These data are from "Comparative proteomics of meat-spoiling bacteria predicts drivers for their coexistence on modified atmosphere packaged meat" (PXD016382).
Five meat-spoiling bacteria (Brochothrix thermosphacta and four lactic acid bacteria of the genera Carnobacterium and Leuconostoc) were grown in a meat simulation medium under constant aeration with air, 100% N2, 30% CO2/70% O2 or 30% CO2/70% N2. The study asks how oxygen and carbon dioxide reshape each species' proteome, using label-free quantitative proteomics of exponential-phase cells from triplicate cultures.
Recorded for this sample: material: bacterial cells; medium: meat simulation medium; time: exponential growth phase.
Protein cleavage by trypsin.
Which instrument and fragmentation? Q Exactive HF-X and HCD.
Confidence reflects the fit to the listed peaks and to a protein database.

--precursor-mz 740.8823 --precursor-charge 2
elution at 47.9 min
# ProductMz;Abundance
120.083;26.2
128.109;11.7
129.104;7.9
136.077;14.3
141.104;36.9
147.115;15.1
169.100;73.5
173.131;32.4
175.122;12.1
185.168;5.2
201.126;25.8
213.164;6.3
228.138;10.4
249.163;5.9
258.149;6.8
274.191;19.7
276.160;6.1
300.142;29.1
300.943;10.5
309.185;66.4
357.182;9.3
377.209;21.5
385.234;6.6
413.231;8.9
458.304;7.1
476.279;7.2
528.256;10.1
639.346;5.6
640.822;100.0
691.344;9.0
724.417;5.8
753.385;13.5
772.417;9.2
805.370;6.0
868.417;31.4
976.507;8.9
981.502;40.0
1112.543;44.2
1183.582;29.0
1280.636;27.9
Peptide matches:
- VTPAMLDNYVTEK - 0.99
Modifications: none; Calculated mass: 1479.7279 Da; Bonds covered: 12 of 12; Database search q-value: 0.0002; Observed mass: 1479.750 Da
Peak annotations: 129.104: y1-H2O, 136.077: immonium Y, 141.104: int. PA-CO, 147.115: y1, 169.100: int. PA, 173.131: a2, 201.126: b2, 258.149: y2-H2O, 276.160: y2, 300.142: int. PAM, 377.209: y3, 476.279: y4, 528.256: int. PAMLD, 639.346: y5, 640.822: y11 2+, 691.344: y12 2+, 753.385: y6, 868.417: y7, 981.502: y8, 1112.543: y9, 1183.582: y10, 1280.636: y11